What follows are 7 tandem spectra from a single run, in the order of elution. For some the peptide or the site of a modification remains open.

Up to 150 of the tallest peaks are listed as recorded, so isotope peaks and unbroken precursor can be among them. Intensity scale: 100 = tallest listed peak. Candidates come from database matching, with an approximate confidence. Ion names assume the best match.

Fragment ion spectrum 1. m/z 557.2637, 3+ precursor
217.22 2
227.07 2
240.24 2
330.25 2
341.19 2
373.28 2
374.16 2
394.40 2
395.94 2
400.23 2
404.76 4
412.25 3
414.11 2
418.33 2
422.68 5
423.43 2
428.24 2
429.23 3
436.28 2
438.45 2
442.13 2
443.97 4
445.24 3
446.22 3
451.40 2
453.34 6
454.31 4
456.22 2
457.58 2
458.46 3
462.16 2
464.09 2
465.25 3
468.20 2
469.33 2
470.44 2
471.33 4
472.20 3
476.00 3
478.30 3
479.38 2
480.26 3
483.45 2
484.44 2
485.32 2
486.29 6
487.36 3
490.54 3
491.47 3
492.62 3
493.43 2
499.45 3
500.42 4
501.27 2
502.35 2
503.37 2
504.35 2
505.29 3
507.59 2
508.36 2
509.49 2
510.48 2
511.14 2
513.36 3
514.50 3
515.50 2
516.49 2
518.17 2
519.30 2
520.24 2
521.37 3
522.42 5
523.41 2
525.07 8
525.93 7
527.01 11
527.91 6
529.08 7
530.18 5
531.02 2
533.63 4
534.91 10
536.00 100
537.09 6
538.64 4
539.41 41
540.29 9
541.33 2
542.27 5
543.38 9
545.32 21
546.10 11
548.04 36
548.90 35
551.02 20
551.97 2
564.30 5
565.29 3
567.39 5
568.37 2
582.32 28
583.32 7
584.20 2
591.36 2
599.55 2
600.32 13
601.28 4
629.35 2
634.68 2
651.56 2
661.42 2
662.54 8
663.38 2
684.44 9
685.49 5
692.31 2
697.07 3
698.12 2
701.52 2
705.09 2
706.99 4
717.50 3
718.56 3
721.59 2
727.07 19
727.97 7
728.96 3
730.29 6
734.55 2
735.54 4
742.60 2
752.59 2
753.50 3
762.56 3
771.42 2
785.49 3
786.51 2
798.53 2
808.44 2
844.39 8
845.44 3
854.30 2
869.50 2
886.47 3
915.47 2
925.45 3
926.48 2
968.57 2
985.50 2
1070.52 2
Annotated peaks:
* 480.26 = y4
* 527.01 = y9-18^2
* 536.00 = y9^2
* 543.38 = b9-18^2
* 567.39 = y5
* 568.37 = y5 13C
* 582.32 = b5-18
* 600.32 = b5 or y10^2
* 730.29 = y6
* 844.39 = y7
* 845.44 = y7 13C
* 1070.52 = y9
First choice: EKNVEPENM[+31.9898]SGYIK - 0.90

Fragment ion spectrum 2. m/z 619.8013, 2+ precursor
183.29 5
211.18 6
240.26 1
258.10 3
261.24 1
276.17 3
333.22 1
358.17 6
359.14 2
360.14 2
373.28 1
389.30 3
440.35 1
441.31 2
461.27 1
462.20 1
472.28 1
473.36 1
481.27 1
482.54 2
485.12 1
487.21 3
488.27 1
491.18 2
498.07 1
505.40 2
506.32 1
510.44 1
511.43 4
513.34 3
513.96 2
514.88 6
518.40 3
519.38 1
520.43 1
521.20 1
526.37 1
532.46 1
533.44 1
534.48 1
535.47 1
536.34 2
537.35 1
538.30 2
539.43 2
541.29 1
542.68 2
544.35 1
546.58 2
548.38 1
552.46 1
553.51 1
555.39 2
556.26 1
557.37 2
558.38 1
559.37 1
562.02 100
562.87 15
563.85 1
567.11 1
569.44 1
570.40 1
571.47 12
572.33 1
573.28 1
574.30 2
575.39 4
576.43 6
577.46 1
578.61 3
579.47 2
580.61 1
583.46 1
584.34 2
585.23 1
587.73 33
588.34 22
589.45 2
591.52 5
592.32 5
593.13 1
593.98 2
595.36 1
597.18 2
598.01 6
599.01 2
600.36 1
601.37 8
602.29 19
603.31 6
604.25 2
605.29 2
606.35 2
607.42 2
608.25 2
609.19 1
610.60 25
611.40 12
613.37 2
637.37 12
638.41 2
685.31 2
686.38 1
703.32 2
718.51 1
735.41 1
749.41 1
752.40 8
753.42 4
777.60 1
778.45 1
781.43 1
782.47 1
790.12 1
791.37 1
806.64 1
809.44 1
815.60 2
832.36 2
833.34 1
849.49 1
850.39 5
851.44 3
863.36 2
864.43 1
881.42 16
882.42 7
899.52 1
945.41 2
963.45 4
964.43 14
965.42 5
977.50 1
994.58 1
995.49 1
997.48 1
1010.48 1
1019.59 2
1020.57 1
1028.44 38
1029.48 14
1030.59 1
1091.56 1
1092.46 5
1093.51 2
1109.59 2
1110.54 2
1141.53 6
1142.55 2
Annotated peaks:
* 183.29 = a2
* 211.18 = b2
* 258.10 = y2-18
* 276.17 = y2
* 358.17 = b3
* 359.14 = b3 13C
* 389.30 = y3
* 487.21 = b4
* 488.27 = b4 13C
* 514.88 = y8^2
* 518.40 = y4-18
* 519.38 = y4-18 13C
* 536.34 = y4
* 571.47 = y9^2
* 584.34 = b5-18
* 602.29 = b5
* 603.31 = b5 13C
* 610.60 = p-18^2
* 637.37 = y5
* 638.41 = y5 13C
* 752.40 = y6
* 753.42 = y6 13C
* 832.36 = b7-18
* 833.34 = b7-18 13C
* 850.39 = b7
* 851.44 = b7 13C
* 881.42 = y7
* 882.42 = y7 13C
* 963.45 = b8
* 1028.44 = y8
* 1029.48 = y8 13C
* 1092.46 = b9
* 1093.51 = b9 13C
* 1141.53 = y9
* 1142.55 = y9 13C
First choice: PLM[+15.9949]EDTFIEK - 0.99

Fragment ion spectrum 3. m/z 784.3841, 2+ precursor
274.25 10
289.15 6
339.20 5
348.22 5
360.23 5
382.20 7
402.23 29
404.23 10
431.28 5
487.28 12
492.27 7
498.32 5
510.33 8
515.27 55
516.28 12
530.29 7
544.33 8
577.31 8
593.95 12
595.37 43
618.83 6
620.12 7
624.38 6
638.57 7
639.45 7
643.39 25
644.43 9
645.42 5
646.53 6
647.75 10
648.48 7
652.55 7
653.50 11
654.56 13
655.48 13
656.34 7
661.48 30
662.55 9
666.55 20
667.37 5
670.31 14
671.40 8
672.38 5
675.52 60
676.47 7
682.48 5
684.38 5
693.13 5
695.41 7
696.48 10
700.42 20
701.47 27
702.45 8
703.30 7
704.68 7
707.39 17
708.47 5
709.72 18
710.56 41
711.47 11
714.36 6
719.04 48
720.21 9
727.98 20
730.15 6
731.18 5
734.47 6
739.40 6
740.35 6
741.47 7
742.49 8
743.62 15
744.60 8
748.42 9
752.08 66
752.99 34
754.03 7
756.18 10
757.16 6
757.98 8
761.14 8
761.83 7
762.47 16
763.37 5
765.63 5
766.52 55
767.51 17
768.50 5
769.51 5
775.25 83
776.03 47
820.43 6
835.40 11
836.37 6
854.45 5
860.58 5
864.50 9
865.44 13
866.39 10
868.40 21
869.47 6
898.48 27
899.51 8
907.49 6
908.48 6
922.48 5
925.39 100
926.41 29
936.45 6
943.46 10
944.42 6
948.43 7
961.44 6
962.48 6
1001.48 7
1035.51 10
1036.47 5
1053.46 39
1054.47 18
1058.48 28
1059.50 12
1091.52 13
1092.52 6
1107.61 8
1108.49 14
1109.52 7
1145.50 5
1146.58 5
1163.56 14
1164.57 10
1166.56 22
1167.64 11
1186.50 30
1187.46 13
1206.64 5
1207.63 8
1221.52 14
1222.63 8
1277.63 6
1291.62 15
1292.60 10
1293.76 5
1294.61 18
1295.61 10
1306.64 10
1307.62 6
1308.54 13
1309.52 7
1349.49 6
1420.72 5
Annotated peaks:
* 274.25 = b2
* 382.20 = y3
* 402.23 = b3
* 487.28 = a4
* 492.27 = y4-18
* 498.32 = b4-17
* 510.33 = y4
* 515.27 = b4
* 516.28 = b4 13C
* 593.95 = b10^2
* 643.39 = b5
* 644.43 = b5 13C
* 670.31 = y5
* 671.40 = y5 13C
* 675.52 = b11^2
* 700.42 = b6
* 719.04 = b12^2 or y12-18^2
* 727.98 = y12^2
* 775.25 = p-18^2
* 868.40 = y7
* 869.47 = y7 13C
* 898.48 = b8
* 899.51 = b8 13C
* 907.49 = y8-18
* 925.39 = y8
* 926.41 = y8 13C
* 1035.51 = y9-18
* 1053.46 = y9
* 1054.47 = y9 13C
* 1058.48 = b9
* 1059.50 = b9 13C
* 1166.56 = y10
* 1167.64 = y10 13C
* 1186.50 = b10
* 1187.46 = b10 13C
* 1277.63 = y11-17
* 1294.61 = y11
* 1295.61 = y11 13C
First choice: LC[+57.0215]QLKGPTC[+57.0215]QYSL - 0.99

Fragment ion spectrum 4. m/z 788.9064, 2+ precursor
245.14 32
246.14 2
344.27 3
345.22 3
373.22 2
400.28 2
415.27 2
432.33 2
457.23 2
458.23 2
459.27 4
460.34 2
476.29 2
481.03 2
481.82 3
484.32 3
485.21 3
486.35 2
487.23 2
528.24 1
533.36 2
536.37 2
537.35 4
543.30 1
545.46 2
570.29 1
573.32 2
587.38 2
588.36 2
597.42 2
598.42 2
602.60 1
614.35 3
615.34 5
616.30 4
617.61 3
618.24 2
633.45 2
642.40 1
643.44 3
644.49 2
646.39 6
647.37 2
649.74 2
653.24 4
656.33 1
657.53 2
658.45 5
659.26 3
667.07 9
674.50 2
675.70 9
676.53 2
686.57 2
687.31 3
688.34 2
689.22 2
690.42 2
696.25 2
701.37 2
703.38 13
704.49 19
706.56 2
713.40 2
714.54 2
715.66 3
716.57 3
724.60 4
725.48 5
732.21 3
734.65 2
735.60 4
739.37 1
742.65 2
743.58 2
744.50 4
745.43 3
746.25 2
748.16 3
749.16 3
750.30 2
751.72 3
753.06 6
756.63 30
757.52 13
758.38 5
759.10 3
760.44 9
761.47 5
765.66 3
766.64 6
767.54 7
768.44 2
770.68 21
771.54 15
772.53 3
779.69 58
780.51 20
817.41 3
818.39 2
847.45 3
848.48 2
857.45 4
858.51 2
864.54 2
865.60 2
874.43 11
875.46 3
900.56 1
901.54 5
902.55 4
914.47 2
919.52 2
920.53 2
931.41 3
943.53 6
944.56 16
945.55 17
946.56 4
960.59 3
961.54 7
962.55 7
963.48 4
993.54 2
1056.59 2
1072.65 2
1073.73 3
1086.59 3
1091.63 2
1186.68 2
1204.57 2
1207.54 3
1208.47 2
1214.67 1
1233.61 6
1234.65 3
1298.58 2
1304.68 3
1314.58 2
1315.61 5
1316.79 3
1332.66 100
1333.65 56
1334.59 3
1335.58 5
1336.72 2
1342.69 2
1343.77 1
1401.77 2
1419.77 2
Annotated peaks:
* 245.14 = y2
* 344.27 = y3
* 646.39 = b5
* 647.37 = b5 13C
* 667.07 = b11^2
* 703.38 = y6
* 760.44 = b6
* 761.47 = b6 13C
* 779.69 = p-18^2
* 817.41 = y7
* 818.39 = y7 13C
* 857.45 = b7-17
* 858.51 = b7-17 13C
* 874.43 = b7
* 875.46 = b7 13C
* 931.41 = y8
* 943.53 = a8
* 1086.59 = b9
* 1207.54 = y10
* 1208.47 = y10 13C
* 1233.61 = b10
* 1234.65 = b10 13C
* 1304.68 = a11
* 1315.61 = b11-17
* 1316.79 = b11-17 13C
* 1332.66 = b11
* 1333.65 = b11 13C
* 1335.58 = y11
* 1336.72 = y11 13C
First choice: LQKYINNPDFVPE - 0.99

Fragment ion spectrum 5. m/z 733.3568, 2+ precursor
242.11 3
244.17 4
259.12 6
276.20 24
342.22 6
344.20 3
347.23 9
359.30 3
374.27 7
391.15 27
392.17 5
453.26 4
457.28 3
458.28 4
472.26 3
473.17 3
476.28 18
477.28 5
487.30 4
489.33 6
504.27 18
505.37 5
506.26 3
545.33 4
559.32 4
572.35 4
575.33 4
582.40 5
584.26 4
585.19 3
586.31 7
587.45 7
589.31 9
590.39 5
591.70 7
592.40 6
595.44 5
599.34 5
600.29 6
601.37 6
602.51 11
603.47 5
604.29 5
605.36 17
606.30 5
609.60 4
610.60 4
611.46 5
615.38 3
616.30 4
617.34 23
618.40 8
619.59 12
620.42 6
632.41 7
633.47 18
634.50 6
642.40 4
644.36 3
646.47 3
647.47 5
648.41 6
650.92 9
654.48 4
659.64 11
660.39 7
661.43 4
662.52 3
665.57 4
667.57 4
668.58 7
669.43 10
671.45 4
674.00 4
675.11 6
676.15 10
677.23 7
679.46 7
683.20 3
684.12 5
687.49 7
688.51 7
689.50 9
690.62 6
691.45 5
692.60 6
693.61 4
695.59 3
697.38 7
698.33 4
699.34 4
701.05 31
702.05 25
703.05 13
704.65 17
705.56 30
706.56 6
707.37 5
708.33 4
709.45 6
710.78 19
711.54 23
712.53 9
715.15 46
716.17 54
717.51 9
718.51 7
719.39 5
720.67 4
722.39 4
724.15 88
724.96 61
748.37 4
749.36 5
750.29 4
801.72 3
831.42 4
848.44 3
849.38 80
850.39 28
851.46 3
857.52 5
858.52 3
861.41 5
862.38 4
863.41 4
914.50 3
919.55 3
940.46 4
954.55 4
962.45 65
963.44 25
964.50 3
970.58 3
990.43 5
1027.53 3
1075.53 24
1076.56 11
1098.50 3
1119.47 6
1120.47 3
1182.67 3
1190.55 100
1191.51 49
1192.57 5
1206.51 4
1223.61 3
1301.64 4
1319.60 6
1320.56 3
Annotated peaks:
* 259.12 = b2-17
* 276.20 = b2
* 347.23 = y3
* 391.15 = b3
* 392.17 = b3 13C
* 458.28 = y4-18
* 476.28 = y4
* 477.28 = y4 13C
* 487.30 = b4-17
* 504.27 = b4
* 505.37 = b4 13C
* 589.31 = a5
* 599.34 = b5-18
* 600.29 = b5-17
* 605.36 = y5
* 606.30 = y5 13C
* 617.34 = b5
* 618.40 = b5 13C
* 650.92 = y11-18^2
* 724.15 = p-18^2
* 831.42 = y7-18
* 849.38 = y7
* 850.39 = y7 13C
* 861.41 = b7
* 862.38 = b7 13C
* 962.45 = y8
* 963.44 = y8 13C
* 990.43 = b8
* 1075.53 = y9
* 1076.56 = y9 13C
* 1119.47 = b9
* 1120.47 = b9 13C
* 1190.55 = y10
* 1191.51 = y10 13C
* 1206.51 = b10
* 1319.60 = b11
* 1320.56 = b11 13C
First choice: FQDLLDEEESLK - 0.99

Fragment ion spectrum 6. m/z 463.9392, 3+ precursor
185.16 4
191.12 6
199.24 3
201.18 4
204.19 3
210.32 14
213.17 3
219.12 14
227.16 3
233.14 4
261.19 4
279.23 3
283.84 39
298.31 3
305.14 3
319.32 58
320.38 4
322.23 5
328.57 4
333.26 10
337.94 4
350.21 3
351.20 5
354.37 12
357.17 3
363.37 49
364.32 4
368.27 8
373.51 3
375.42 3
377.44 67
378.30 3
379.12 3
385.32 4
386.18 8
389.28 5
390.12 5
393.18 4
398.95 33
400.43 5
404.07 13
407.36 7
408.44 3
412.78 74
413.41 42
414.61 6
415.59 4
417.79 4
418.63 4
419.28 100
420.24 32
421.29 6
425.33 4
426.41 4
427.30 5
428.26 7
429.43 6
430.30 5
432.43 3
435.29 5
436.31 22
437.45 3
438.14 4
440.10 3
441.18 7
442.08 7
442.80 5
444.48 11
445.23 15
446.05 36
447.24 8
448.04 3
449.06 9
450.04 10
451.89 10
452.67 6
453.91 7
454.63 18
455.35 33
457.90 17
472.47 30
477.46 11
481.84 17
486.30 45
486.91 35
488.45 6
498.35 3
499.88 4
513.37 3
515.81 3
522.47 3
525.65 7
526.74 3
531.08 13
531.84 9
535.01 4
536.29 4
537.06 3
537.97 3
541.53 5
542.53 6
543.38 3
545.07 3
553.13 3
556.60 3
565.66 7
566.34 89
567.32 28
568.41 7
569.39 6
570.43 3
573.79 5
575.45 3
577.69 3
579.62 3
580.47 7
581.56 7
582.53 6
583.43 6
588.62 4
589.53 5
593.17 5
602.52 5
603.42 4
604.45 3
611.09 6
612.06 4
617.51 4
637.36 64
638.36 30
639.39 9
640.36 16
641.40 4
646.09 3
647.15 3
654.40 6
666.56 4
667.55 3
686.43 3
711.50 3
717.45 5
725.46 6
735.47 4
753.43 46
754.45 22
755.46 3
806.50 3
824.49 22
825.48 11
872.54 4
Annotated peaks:
* 368.27 = b7-18^2
* 377.44 = b7^2
* 412.78 = y8^2
* 436.31 = y4
* 437.45 = y4 13C
* 457.90 = p-18^3
* 477.46 = b9^2
* 666.56 = b6
* 753.43 = b7
* 754.45 = b7 13C
* 824.49 = y8
* 825.48 = y8 13C
First choice: ILLQPTSSISTTK isolated at M+1 - 0.80

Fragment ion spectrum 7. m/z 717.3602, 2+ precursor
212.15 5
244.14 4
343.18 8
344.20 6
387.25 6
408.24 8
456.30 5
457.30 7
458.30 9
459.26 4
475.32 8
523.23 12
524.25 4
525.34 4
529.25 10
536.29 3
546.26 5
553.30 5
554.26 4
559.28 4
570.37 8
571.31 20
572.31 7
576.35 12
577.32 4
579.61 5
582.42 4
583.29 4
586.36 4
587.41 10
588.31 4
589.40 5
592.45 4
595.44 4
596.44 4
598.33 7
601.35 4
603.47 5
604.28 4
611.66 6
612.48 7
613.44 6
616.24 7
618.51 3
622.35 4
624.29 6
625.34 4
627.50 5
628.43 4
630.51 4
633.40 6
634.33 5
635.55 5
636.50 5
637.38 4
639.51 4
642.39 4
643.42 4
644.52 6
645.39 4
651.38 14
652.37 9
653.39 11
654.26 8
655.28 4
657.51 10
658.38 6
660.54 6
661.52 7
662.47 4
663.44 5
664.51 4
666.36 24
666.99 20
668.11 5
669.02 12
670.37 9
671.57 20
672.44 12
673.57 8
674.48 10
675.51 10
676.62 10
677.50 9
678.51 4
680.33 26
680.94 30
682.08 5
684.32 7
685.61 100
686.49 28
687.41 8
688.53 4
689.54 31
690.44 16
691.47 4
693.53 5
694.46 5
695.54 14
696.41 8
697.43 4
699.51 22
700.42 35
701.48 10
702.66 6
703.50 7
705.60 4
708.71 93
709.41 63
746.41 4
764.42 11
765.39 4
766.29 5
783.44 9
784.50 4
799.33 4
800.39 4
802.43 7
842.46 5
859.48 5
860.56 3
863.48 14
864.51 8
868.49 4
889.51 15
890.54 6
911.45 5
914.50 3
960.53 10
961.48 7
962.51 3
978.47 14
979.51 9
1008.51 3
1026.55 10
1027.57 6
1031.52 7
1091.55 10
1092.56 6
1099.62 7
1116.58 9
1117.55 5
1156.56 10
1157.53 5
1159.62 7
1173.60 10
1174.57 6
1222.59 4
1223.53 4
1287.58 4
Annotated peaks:
* 212.15 = b2
* 244.14 = y2-17
* 343.18 = b3
* 408.24 = y3
* 523.23 = y4
* 524.25 = y4 13C
* 553.30 = b5-18
* 571.31 = b5
* 572.31 = b5 13C
* 587.41 = b10^2
* 651.38 = y5
* 653.39 = b6-17
* 669.02 = y11^2
* 670.37 = b6
* 708.71 = p-18^2
* 746.41 = y6-18
* 764.42 = y6
* 783.44 = b7
* 784.50 = b7 13C
* 863.48 = y7
* 864.51 = y7 13C
* 911.45 = b8
* 960.53 = y8-18
* 978.47 = y8
* 979.51 = y8 13C
* 1008.51 = b9-18
* 1026.55 = b9
* 1027.57 = b9 13C
* 1091.55 = y9
* 1092.56 = y9 13C
* 1156.56 = b10-17
* 1157.53 = b10-17 13C
* 1173.60 = b10
* 1174.57 = b10 13C
* 1222.59 = y10
* 1287.58 = b11
First choice: PNMLDVLKDM[+15.9949]NK - 0.99

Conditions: The sample: run type: standard; material: synthetic tryptic peptide pool. Spectra were acquired by CID fragmentation; the instrument was Orbitrap Fusion ETD. Fragments were measured at unit resolution, so match them within 0.5 m/z. Material: synthetic peptides.